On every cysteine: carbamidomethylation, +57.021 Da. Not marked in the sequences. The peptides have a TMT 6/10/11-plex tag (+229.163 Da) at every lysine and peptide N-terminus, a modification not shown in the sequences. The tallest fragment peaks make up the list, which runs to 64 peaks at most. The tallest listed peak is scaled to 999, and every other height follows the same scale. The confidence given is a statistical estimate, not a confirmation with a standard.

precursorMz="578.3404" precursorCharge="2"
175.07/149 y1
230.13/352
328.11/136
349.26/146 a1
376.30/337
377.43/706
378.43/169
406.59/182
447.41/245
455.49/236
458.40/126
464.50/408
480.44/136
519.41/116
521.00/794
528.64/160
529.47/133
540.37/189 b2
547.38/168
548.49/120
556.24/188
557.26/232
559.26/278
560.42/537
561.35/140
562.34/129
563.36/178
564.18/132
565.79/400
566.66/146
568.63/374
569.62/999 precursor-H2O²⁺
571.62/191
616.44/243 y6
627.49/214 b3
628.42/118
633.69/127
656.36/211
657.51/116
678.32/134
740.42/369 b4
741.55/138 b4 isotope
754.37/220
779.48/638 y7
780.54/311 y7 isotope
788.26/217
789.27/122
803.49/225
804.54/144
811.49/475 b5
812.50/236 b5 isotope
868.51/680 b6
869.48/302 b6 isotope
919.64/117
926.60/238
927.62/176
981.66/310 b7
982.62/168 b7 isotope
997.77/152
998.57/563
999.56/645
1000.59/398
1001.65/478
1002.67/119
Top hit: FYSLAGLR
Assignment confidence: almost certain, 99%
Elemental formula: C52[13C]4H87N12[15N]O13; Monoisotopic mass: 1154.6651 Da; Precursor error: +1.0 ppm; Intensity explained: 32%; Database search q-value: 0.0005; Measured neutral mass: 1154.666 Da; Stretches of unproven order: none

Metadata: Material from Synechococcus elongatus PCC 7942 = FACHB-805 was analysed. Sample details: strain: PCC 7942; time: dusk; extract: insoluble pellet fraction. The peptides result from digestion with trypsin. Instrument: Orbitrap Fusion Lumos (fragmentation by CID). Fragments were measured at unit resolution, so match them within 0.5 m/z.